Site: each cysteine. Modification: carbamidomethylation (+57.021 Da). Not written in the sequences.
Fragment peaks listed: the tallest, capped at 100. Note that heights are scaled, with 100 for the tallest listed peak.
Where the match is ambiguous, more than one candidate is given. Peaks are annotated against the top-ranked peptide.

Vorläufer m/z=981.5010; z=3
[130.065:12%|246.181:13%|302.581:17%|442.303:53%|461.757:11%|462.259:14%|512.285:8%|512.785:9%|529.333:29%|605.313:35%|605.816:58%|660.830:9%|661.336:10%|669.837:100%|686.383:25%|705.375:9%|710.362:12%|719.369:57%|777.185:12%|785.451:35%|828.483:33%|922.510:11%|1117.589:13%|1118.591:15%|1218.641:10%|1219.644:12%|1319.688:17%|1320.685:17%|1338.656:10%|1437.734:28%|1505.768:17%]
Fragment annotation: b12^2 at 669.837, b13^2 at 719.369, y4 at 442.303, b7 at 785.451, b11^2 at 605.313, y8 at 828.483, y5 at 529.333, b13 at 1437.734, b6 at 686.383, y13 isotope at 1320.685, y13 at 1319.688, y14 at 1505.768, y11 isotope at 1118.591, y11 at 1117.589, y2 at 246.181, y12 isotope at 1219.644, b13-18^2 at 710.362, b8^2 at 461.757, b8 at 922.510, b12 at 1338.656, y12 at 1218.641, b12-18^2 isotope at 661.336, b9^2 isotope at 512.785, b12-18^2 at 660.830, b9^2 at 512.285
Best hit: RISLSEVHTADEVWTTGTMGELSPVVK
Certainty: almost certain
Also possible: none close
Modified residues: none | Molecular formula: C128H208N34O43S | Calculated monoisotopic mass: 2941.4855 Da | Precursor error: -1.5 ppm | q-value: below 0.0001 | Protein: Branched-chain-amino-acid aminotransferase-like protein 2 (KK1_010501, A0A151TVZ7) | Protein positions: 510-536 | Measured neutral mass: 2941.481 Da | Order not shown by the fragments: R1-E6, A10-D11, G17-M19, G20-L22, P24-V25, V26-K27

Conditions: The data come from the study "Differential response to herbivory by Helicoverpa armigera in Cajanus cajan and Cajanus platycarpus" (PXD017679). Derived from Cajanus cajan. Conditions of this sample: material: leaf. The digestion used trypsin. Acquired on Q Exactive HF.